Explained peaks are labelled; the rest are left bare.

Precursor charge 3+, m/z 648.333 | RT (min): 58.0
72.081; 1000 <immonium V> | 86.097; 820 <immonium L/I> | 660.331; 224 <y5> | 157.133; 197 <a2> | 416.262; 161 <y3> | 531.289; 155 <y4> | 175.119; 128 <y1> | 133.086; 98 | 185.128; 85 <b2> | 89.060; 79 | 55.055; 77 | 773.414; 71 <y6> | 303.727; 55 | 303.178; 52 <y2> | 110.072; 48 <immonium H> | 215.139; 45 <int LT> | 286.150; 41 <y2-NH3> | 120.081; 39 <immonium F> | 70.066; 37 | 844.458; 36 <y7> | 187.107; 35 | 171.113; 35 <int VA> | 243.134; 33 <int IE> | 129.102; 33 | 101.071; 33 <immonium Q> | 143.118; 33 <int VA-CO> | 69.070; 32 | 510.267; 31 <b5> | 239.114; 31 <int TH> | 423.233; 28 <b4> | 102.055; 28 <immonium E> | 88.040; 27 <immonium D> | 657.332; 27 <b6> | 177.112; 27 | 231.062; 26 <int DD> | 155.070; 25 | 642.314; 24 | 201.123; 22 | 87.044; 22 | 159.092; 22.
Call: ALTHSFLDDVAIEDLQR
Assignment confidence: high
PTMs: none | Elemental formula: C85H135N23O29 | Calculated monoisotopic mass: 1941.9796 Da | Bonds covered: 11 of 16 | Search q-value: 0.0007 | Source protein: ATP synthase subunit alpha (atpA, A0A3F3HG85) | Residues: 439-455 | Species: Fructobacillus tropaeoli | Precursor neutral mass: 1941.977 Da | Residues the ladder does not order: A1-L2, T3-H4, L7-V10

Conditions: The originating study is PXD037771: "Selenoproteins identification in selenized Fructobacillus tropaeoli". Sample from Fructobacillus tropaeoli. The sample: strain: CRL 2034; material: cell-free extract; medium: MRSf; time: 24 h growth; extract: size-exclusion chromatography selenium peak fraction, trypsin digest. Protease used: trypsin. MS instrument: Q Exactive HF | fragmentation: HCD.